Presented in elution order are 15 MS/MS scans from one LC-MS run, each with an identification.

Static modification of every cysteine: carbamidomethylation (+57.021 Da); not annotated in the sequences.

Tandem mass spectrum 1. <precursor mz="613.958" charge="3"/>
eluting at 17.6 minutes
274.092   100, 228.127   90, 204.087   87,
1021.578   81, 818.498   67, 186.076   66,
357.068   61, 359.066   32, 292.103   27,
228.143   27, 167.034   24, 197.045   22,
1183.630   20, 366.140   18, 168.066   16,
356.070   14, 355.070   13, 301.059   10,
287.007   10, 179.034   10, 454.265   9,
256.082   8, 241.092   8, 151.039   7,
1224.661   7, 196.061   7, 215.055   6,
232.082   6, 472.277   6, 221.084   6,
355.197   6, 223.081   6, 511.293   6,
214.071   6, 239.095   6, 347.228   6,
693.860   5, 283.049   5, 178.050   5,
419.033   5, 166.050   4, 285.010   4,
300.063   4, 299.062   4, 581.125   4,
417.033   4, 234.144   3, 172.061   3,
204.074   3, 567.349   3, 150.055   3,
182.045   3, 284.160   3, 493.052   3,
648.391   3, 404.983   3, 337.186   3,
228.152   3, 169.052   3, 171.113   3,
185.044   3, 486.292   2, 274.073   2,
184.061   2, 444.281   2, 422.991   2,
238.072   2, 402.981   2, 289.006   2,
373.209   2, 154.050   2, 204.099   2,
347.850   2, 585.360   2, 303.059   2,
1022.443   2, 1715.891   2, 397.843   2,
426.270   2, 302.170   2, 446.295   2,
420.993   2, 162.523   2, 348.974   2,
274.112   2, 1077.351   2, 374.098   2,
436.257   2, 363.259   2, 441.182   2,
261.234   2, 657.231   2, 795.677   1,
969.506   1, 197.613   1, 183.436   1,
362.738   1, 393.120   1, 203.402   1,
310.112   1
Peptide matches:
  VATTVISK + O-linked sugar of composition HexNAc2Hex2NeuAc1 (+1021.360 Da) (site open) (90%)
Fragment assignments: 234.14 = y(2), 347.23 = y(3), 446.30 = y(4), 648.39 = y(6), 171.11 = b(2), 373.21 = b(4), 472.28 = b(5), 585.36 = b(6), 355.20 = b(4)-H2O, 454.27 = b(5)-H2O, 567.35 = b(6)-H2O, 444.28 = a(5), 168.07 = ox HexNAc-2H2O, 186.08 = ox HexNAc-H2O, 204.09 = ox HexNAc, 274.09 = ox NeuAc-H2O, 292.10 = ox NeuAc, 366.14 = ox HexHexNAc, 511.29 = Y1^2+, 657.23 = ox HexHexNAcNeuAc, 818.50 = Y0, 1021.58 = Y1, 284.16 = TTV-H2O internal, 302.17 = TTV internal

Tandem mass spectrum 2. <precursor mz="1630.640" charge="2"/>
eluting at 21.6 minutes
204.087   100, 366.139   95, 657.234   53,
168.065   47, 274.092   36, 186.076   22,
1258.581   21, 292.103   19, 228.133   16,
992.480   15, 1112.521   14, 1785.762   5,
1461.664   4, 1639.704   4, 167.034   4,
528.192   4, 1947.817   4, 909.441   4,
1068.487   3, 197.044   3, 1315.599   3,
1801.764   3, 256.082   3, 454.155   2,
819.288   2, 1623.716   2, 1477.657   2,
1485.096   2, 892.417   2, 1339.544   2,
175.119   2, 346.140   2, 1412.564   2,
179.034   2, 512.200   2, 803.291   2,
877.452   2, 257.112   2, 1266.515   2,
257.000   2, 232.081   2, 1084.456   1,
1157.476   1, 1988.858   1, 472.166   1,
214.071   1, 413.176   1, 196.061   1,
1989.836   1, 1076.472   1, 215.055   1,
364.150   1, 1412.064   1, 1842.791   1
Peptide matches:
  DTFVN(+2350.83)ASR (90%)
Calculated monoisotopic mass: 3259.2655 Da; Share of listed intensity explained: 82%
Fragment assignments: 175.12 = y(1), 364.15 = b(3), 346.14 = b(3)-H2O, 168.07 = ox HexNAc-2H2O, 186.08 = ox HexNAc-H2O, 204.09 = ox HexNAc, 274.09 = ox NeuAc-H2O, 292.10 = ox NeuAc, 366.14 = ox HexHexNAc, 512.20 = ox HexHexNAcFuc, 528.19 = ox Hex2HexNAc, 657.23 = ox HexHexNAcNeuAc, 909.44 = Y0, 1112.52 = Y1, 1258.58 = Y1+Fuc, 1315.60 = Y2, 1461.66 = Y2+Fuc, 1477.66 = Y3, 1639.70 = Y4, 1801.76 = Y5

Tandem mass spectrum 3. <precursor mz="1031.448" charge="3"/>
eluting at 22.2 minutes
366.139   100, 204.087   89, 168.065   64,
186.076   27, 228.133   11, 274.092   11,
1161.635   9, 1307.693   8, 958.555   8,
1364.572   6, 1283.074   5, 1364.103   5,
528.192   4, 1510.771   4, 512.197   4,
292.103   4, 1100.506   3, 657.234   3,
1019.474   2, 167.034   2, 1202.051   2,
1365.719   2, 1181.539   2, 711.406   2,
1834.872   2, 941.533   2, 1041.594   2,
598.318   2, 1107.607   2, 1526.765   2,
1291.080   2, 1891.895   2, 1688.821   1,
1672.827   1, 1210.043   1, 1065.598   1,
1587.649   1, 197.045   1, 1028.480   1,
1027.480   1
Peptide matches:
  TPLTANITK, glycosylated (about 2134 Da of glycan, composition uncertain) (90%)
Fragment assignments: 598.32 = b(6), 711.41 = b(7), 168.07 = ox HexNAc-2H2O, 186.08 = ox HexNAc-H2O, 204.09 = ox HexNAc, 366.14 = ox HexHexNAc, 512.20 = ox HexHexNAcFuc, 528.19 = ox Hex2HexNAc, 958.56 = Y0, 1161.64 = Y1, 1307.69 = Y1+Fuc, 1510.77 = Y2+Fuc, 1526.77 = Y3, 1688.82 = Y4, 228.13 = NI internal

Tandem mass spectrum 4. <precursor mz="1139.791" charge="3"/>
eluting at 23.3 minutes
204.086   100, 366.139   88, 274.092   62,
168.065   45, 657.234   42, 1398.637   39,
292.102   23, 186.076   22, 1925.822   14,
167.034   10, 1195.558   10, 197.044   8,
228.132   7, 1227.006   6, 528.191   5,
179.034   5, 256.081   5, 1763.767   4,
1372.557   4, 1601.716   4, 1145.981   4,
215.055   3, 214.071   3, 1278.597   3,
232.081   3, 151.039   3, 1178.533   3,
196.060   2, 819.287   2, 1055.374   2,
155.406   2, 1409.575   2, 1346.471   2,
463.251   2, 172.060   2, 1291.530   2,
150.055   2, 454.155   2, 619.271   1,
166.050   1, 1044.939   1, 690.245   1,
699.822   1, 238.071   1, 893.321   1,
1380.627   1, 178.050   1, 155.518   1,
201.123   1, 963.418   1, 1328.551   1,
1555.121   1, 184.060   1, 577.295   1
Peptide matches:
  DIENFNSTQK carrying about 2222 Da of N-glycan of unsettled composition (90%)
Fragment assignments: 463.25 = y(4), 577.30 = y(5), 619.27 = b(5), 201.12 = a(2), 168.07 = ox HexNAc-2H2O, 186.08 = ox HexNAc-H2O, 204.09 = ox HexNAc, 274.09 = ox NeuAc-H2O, 292.10 = ox NeuAc, 366.14 = ox HexHexNAc, 528.19 = ox Hex2HexNAc, 657.23 = ox HexHexNAcNeuAc, 699.82 = Y1^2+, 963.42 = Y4^2+, 1195.56 = Y0, 1398.64 = Y1, 1601.72 = Y2, 1763.77 = Y3, 1925.82 = Y4

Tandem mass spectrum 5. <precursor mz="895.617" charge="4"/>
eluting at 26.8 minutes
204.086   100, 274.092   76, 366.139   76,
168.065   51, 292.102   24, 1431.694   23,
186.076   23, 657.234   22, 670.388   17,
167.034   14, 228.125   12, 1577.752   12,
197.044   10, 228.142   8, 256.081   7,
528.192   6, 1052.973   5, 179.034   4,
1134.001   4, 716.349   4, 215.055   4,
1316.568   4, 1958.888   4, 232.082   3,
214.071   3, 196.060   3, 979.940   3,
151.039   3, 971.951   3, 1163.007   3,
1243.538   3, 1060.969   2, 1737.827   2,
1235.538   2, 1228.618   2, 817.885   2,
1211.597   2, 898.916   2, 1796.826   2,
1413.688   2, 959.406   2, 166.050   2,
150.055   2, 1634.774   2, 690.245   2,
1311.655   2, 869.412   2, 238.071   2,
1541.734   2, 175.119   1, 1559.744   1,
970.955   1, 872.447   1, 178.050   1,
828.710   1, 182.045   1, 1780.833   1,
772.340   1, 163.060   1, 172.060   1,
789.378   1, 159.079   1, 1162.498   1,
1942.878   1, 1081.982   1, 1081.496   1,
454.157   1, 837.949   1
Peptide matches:
  EN(+2350.83)ISDPTSPLR (90%)
Calculated monoisotopic mass: 3578.4399 Da; Share of listed intensity explained: 77%
Fragment assignments: 175.12 = y(1), 670.39 = y(6), 872.45 = y(8), 168.07 = ox HexNAc-2H2O, 186.08 = ox HexNAc-H2O, 204.09 = ox HexNAc, 274.09 = ox NeuAc-H2O, 292.10 = ox NeuAc, 366.14 = ox HexHexNAc, 528.19 = ox Hex2HexNAc, 657.23 = ox HexHexNAcNeuAc, 716.35 = Y1^2+, 789.38 = Y1+Fuc^2+, 817.89 = Y2^2+, 898.92 = Y3^2+, 979.94 = Y4^2+, 1060.97 = Y5^2+, 1228.62 = Y0, 1431.69 = Y1, 1577.75 = Y1+Fuc, 1634.77 = Y2, 1780.83 = Y2+Fuc, 1796.83 = Y3, 1958.89 = Y4

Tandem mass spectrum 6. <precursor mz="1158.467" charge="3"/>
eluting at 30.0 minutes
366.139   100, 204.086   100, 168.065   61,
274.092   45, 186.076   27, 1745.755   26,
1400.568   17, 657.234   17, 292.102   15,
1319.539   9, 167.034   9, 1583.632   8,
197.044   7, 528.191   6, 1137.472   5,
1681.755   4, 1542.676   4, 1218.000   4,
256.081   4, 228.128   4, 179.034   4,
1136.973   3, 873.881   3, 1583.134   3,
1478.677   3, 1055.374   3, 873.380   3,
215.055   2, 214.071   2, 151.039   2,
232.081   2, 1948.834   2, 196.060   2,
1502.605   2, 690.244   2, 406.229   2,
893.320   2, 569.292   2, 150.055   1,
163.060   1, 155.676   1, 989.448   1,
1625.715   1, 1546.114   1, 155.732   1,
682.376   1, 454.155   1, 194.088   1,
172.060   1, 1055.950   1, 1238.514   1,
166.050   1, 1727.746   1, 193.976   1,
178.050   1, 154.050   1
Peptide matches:
  YDFNSSM(+15.99)LYSTAK carrying about 1931 Da of N-glycan of unsettled composition (90%)
Fragment assignments: 406.23 = y(4), 569.29 = y(5), 682.38 = y(6), 1137.47 = b(9), 168.07 = ox HexNAc-2H2O, 186.08 = ox HexNAc-H2O, 204.09 = ox HexNAc, 366.14 = ox HexHexNAc, 528.19 = ox Hex2HexNAc, 873.38 = Y1^2+, 1055.95 = Y3^2+, 1136.97 = Y4^2+, 1218.00 = Y5^2+, 1542.68 = Y0, 1745.76 = Y1, 1948.83 = Y2, 873.88 = Y1^2+ isotope

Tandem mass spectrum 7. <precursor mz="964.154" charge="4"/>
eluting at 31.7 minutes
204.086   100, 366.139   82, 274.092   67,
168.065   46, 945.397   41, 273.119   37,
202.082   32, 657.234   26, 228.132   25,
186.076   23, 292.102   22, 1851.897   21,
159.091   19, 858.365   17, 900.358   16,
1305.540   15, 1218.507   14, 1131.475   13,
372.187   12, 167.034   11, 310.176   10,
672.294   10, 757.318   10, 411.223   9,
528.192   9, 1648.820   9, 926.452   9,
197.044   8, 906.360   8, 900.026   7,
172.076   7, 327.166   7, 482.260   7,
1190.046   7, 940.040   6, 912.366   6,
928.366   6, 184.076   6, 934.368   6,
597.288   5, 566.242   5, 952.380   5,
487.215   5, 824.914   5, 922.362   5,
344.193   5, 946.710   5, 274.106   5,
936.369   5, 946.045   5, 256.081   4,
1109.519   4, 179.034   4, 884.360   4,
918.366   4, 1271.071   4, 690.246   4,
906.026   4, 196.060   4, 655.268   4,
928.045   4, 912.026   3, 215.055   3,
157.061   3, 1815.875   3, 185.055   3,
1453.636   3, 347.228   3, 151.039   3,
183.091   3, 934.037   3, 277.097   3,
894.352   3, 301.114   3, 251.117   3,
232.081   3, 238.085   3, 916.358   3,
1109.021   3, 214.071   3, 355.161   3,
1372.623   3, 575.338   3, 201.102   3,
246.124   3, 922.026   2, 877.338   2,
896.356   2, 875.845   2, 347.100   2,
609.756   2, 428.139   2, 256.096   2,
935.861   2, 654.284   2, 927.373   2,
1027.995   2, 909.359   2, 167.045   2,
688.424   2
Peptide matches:
  N(+2204.77)TTCQDLQIEVTVK (90%)
Calculated monoisotopic mass: 3852.5862 Da; Share of listed intensity explained: 45%
Fragment assignments: 347.23 = y(3), 575.34 = y(5), 688.42 = y(6), 168.07 = ox HexNAc-2H2O, 186.08 = ox HexNAc-H2O, 204.09 = ox HexNAc, 274.09 = ox NeuAc-H2O, 292.10 = ox NeuAc, 366.14 = ox HexHexNAc, 528.19 = ox Hex2HexNAc, 657.23 = ox HexHexNAcNeuAc, 824.91 = Y0^2+, 926.45 = Y1^2+, 1028.00 = Y2^2+, 1109.02 = Y3^2+, 1190.05 = Y4^2+, 1271.07 = Y5^2+, 1648.82 = Y0, 1851.90 = Y1, 1109.52 = Y3^2+ isotope

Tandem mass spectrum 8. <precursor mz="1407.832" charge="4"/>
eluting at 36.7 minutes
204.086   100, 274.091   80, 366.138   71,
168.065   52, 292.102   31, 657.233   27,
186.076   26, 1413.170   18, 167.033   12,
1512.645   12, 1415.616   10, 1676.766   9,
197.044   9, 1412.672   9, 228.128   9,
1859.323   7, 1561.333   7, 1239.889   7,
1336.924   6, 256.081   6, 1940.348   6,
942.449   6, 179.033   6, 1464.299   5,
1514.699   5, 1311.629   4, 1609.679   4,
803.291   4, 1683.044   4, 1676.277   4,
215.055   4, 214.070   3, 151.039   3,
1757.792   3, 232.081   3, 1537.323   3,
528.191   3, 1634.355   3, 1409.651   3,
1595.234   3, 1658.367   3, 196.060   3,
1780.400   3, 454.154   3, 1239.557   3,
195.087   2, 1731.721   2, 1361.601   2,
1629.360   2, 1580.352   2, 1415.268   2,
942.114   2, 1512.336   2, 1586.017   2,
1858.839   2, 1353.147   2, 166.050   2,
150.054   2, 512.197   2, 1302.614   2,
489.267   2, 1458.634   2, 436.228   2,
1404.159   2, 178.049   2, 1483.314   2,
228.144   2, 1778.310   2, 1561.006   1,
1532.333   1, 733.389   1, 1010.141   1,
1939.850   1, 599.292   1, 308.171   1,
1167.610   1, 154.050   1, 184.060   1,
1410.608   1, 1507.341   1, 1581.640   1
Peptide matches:
  HGIQYFNN(+3007.06)NTQHSSLFMLNEVK (90%)
Calculated monoisotopic mass: 5627.3072 Da; Share of listed intensity explained: 67%
Fragment assignments: 489.27 = y(4), 733.39 = y(6), 1167.61 = y(10), 195.09 = b(2), 308.17 = b(3), 436.23 = b(4), 599.29 = b(5), 168.07 = ox HexNAc-2H2O, 186.08 = ox HexNAc-H2O, 204.09 = ox HexNAc, 274.09 = ox NeuAc-H2O, 292.10 = ox NeuAc, 366.14 = ox HexHexNAc, 512.20 = ox HexHexNAcFuc, 528.19 = ox Hex2HexNAc, 657.23 = ox HexHexNAcNeuAc, 942.11 = Y1^3+, 1412.67 = Y1^2+, 1595.23 = Y3^2+, 942.45 = Y1^3+ isotope, 1413.17 = Y1^2+ isotope

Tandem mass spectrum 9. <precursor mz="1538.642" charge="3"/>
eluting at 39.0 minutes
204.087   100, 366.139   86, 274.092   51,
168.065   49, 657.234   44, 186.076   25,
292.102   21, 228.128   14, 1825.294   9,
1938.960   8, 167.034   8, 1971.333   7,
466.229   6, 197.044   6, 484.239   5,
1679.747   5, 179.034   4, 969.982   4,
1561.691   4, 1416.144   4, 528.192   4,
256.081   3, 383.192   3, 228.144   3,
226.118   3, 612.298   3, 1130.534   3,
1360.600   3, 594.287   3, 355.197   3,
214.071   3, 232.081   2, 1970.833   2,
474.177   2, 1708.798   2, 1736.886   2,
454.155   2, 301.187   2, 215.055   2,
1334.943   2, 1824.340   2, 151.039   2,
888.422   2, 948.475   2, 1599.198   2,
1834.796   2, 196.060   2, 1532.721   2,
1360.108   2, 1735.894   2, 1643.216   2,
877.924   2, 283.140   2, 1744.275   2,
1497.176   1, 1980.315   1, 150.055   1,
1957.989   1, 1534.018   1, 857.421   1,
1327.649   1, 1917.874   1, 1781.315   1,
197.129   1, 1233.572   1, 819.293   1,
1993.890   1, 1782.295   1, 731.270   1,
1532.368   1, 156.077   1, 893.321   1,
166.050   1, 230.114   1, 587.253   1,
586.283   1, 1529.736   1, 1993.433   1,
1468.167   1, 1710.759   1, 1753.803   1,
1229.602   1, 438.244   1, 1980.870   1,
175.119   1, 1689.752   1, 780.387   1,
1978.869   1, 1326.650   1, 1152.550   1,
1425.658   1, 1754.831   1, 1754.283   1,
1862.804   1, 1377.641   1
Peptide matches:
  ALPQPQNVTSLLGCTH carrying about 2878 Da of N-glycan of unsettled composition (90%)
Fragment assignments: 156.08 = y(1), 474.18 = y(4), 587.25 = y(5), 888.42 = y(8), 1229.60 = y(11), 1326.65 = y(12), 168.07 = ox HexNAc-2H2O, 186.08 = ox HexNAc-H2O, 204.09 = ox HexNAc, 274.09 = ox NeuAc-H2O, 292.10 = ox NeuAc, 366.14 = ox HexHexNAc, 528.19 = ox Hex2HexNAc, 657.23 = ox HexHexNAcNeuAc, 969.98 = Y1^2+, 1152.55 = Y3^2+, 1233.57 = Y4^2+, 1735.89 = Y0, 1938.96 = Y1, 226.12 = PQ internal, 1327.65 = y(12) isotope, 1736.89 = Y0 isotope

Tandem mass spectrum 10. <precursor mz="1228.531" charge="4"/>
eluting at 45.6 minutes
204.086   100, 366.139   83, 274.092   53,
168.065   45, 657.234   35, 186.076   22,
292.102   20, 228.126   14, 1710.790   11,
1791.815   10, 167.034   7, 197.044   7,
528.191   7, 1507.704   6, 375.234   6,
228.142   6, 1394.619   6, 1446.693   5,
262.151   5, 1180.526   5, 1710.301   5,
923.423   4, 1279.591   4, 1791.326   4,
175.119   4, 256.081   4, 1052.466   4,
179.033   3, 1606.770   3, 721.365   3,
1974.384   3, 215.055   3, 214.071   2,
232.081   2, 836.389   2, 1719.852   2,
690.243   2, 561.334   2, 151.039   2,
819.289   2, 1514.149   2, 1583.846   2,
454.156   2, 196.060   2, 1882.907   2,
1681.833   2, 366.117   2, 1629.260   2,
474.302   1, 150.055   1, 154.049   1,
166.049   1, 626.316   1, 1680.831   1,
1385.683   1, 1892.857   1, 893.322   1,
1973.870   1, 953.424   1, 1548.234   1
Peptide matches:
  VENTTVYYLVLDVQESDCSVLSR, glycosylated (about 2222 Da of glycan, composition uncertain) (90%)
Fragment assignments: 175.12 = y(1), 262.15 = y(2), 375.23 = y(3), 474.30 = y(4), 561.33 = y(5), 721.37 = y(6), 836.39 = y(7), 923.42 = y(8), 1052.47 = y(9), 1180.53 = y(10), 1279.59 = y(11), 1394.62 = y(12), 1507.70 = y(13), 1606.77 = y(14), 1719.85 = y(15), 1882.91 = y(16), 626.32 = b(6)-H2O, 953.42 = b(8)-NH3, 168.07 = ox HexNAc-2H2O, 186.08 = ox HexNAc-H2O, 204.09 = ox HexNAc, 274.09 = ox NeuAc-H2O, 292.10 = ox NeuAc, 366.14 = ox HexHexNAc, 528.19 = ox Hex2HexNAc, 657.23 = ox HexHexNAcNeuAc, 1446.69 = Y1^2+, 1548.23 = Y2^2+, 1629.26 = Y3^2+

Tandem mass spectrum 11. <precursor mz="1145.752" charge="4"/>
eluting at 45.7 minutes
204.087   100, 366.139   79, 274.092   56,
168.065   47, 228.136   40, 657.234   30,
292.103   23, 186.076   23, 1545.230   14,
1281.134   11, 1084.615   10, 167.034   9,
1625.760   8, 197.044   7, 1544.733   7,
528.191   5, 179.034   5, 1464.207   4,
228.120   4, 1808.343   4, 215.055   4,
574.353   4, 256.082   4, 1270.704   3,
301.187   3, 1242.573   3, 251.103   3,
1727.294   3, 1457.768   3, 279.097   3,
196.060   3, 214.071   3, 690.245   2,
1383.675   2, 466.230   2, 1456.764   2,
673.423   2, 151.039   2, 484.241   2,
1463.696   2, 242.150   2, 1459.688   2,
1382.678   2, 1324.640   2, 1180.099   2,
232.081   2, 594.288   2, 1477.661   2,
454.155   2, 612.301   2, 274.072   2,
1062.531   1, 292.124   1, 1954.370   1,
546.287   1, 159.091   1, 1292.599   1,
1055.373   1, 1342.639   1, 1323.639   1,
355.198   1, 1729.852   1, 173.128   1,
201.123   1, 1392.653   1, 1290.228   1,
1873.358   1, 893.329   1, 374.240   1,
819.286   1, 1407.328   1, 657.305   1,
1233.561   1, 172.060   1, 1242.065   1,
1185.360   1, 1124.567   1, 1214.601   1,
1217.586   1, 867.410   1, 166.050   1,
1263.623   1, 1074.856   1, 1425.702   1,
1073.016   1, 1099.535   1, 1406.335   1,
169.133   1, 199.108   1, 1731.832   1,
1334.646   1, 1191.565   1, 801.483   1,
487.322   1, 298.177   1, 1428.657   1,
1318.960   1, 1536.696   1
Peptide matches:
  IVGGTNSSWGEWPWQVSLQVK, glycosylated (about 2222 Da of glycan, composition uncertain) (90%)
Fragment assignments: 374.24 = y(3), 487.32 = y(4), 574.35 = y(5), 673.42 = y(6), 801.48 = y(7), 1084.62 = y(9), 1270.70 = y(10), 1456.76 = y(12), 1729.85 = y(14), 612.30 = b(7)-NH3, 168.07 = ox HexNAc-2H2O, 186.08 = ox HexNAc-H2O, 204.09 = ox HexNAc, 274.09 = ox NeuAc-H2O, 292.10 = ox NeuAc, 366.14 = ox HexHexNAc, 528.19 = ox Hex2HexNAc, 657.23 = ox HexHexNAcNeuAc, 1281.13 = Y1^2+, 1382.68 = Y2^2+, 1463.70 = Y3^2+, 1544.73 = Y4^2+, 1625.76 = Y5^2+, 173.13 = SL-CO internal, 201.12 = SL internal, 228.14 = QV internal, 242.15 = LQ internal, 159.09 = imm(W), 1457.77 = y(12) isotope, 1464.21 = Y3^2+ isotope, 1545.23 = Y4^2+ isotope

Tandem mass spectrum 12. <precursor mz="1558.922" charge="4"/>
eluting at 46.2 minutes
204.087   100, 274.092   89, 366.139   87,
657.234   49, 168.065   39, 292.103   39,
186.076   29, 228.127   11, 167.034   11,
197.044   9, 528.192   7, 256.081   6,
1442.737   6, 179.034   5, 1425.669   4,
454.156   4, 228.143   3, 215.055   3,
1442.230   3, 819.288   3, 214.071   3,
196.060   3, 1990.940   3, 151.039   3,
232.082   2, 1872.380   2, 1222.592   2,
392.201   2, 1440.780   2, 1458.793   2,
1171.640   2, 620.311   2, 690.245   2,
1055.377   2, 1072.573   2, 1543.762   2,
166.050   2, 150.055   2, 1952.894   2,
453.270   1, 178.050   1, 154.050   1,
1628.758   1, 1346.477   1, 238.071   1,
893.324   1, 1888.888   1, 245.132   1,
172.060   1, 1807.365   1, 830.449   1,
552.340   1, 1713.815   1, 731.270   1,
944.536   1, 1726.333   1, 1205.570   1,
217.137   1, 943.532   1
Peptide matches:
  MLFVEPILEVSSLPTTNSTTNSATK carrying about 3551 Da of N-glycan of unsettled composition, taking the precursor as the M+1 isotope peak (90%)
Fragment assignments: 1222.59 = y(12), 245.13 = b(2), 392.20 = b(3), 620.31 = b(5), 830.45 = b(7), 943.53 = b(8), 1072.57 = b(9), 1171.64 = b(10), 1458.79 = b(13), 1205.57 = y(12)-NH3, 1440.78 = b(13)-H2O, 217.14 = a(2), 168.07 = ox HexNAc-2H2O, 186.08 = ox HexNAc-H2O, 204.09 = ox HexNAc, 274.09 = ox NeuAc-H2O, 292.10 = ox NeuAc, 366.14 = ox HexHexNAc, 528.19 = ox Hex2HexNAc, 657.23 = ox HexHexNAcNeuAc, 1442.23 = Y1^2+, 1543.76 = Y2^2+, 453.27 = EPIL internal, 552.34 = PILEV internal, 944.54 = b(8) isotope, 1442.74 = Y1^2+ isotope

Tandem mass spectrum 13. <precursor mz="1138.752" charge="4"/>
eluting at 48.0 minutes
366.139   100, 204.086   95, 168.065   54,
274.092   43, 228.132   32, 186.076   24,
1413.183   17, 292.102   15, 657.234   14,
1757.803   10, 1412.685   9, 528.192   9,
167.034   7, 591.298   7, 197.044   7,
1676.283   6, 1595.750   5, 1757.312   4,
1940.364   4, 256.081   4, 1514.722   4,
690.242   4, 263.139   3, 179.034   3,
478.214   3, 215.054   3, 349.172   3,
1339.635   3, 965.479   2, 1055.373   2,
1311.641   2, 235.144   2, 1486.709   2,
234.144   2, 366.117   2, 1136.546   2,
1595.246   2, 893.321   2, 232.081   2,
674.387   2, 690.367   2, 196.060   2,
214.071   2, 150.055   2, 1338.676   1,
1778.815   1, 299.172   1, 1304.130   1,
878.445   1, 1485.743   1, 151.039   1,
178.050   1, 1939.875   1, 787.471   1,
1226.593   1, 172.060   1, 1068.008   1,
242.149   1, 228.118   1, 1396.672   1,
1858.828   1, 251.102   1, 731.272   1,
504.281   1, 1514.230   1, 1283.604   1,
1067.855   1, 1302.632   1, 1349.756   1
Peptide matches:
  VYLQGLIDCYLFGNSSTVLEDSK with an N-glycan of about 1931 Da, composition not settled (90%)
Fragment assignments: 234.14 = y(2), 349.17 = y(3), 478.21 = y(4), 591.30 = y(5), 690.37 = y(6), 878.45 = y(8), 965.48 = y(9), 1136.55 = y(11), 1283.60 = y(12), 263.14 = b(2), 504.28 = b(4), 674.39 = b(6), 787.47 = b(7), 1338.68 = b(11), 1485.74 = b(12), 235.14 = a(2), 168.07 = ox HexNAc-2H2O, 186.08 = ox HexNAc-H2O, 204.09 = ox HexNAc, 366.14 = ox HexHexNAc, 528.19 = ox Hex2HexNAc, 1412.69 = Y1^2+, 1514.23 = Y2^2+, 1595.25 = Y3^2+, 1676.28 = Y4^2+, 1757.31 = Y5^2+, 242.15 = LQ internal, 299.17 = LQG internal, 1413.18 = Y1^2+ isotope, 1514.72 = Y2^2+ isotope, 1595.75 = Y3^2+ isotope, 1757.80 = Y5^2+ isotope

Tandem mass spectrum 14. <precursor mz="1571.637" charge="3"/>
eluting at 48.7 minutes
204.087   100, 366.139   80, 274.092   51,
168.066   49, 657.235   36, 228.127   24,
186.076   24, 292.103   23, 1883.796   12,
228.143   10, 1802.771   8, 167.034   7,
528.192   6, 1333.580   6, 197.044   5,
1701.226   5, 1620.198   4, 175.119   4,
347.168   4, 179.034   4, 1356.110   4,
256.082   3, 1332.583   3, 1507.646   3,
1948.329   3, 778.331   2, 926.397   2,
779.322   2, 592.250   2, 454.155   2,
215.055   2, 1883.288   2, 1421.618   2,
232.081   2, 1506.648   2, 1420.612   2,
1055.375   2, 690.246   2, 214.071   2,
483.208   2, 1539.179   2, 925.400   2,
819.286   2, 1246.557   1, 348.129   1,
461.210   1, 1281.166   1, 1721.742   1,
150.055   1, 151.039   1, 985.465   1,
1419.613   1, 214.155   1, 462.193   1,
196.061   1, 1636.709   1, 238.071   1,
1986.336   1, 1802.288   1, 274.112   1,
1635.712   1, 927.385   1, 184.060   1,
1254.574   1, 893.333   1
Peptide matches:
  QLEEFLN(+2204.77)QSSPFYFWMNGDR (90%)
Calculated monoisotopic mass: 4711.8940 Da; Share of listed intensity explained: 76%
Fragment assignments: 175.12 = y(1), 347.17 = y(3), 461.21 = y(4), 592.25 = y(5), 778.33 = y(6), 925.40 = y(7), 1332.58 = y(10), 1419.61 = y(11), 1506.65 = y(12), 483.21 = b(4)-NH3, 985.47 = b(8)-NH3, 214.16 = a(2), 168.07 = ox HexNAc-2H2O, 186.08 = ox HexNAc-H2O, 204.09 = ox HexNAc, 274.09 = ox NeuAc-H2O, 292.10 = ox NeuAc, 366.14 = ox HexHexNAc, 528.19 = ox Hex2HexNAc, 657.24 = ox HexHexNAcNeuAc, 1254.57 = Y0^2+, 1356.11 = Y1^2+, 1420.61 = y(11) isotope, 1421.62 = y(11) 2nd isotope, 1507.65 = y(12) isotope

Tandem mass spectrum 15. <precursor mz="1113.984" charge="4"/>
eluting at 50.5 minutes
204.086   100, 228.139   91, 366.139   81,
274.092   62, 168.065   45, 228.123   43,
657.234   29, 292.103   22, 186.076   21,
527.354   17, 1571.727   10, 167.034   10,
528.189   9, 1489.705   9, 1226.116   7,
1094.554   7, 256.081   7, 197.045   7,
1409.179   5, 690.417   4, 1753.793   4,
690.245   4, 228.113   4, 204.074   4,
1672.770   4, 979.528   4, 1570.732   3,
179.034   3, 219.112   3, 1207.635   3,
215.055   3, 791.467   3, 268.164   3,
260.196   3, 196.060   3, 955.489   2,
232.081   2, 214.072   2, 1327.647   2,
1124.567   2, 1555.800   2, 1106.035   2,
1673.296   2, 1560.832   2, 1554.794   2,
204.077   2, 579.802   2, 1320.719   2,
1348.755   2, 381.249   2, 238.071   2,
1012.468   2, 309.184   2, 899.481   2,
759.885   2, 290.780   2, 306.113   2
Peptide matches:
  AFITN(+2204.77)FSM(+15.99)IIDGMTYPGIIK (90%)
Calculated monoisotopic mass: 4451.9044 Da; Share of listed intensity explained: 66%
Fragment assignments: 260.20 = y(2), 527.35 = y(5), 690.42 = y(6), 791.47 = y(7), 979.53 = y(9), 1094.55 = y(10), 1207.64 = y(11), 1320.72 = y(12), 1554.79 = y(14), 219.11 = b(2), 168.07 = ox HexNAc-2H2O, 186.08 = ox HexNAc-H2O, 204.09 = ox HexNAc, 274.09 = ox NeuAc-H2O, 292.10 = ox NeuAc, 366.14 = ox HexHexNAc, 528.19 = ox Hex2HexNAc, 657.23 = ox HexHexNAcNeuAc, 1124.57 = Y0^2+, 1226.12 = Y1^2+, 1327.65 = Y2^2+, 1489.71 = Y4^2+, 1570.73 = Y5^2+, 268.16 = PGI internal, 381.25 = PGII internal, 1555.80 = y(14) isotope

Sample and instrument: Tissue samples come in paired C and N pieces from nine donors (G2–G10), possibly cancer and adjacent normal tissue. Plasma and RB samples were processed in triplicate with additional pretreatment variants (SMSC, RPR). Recorded for this sample: material: serum. Protease for the digest: trypsin. Ions fragmented via HCD.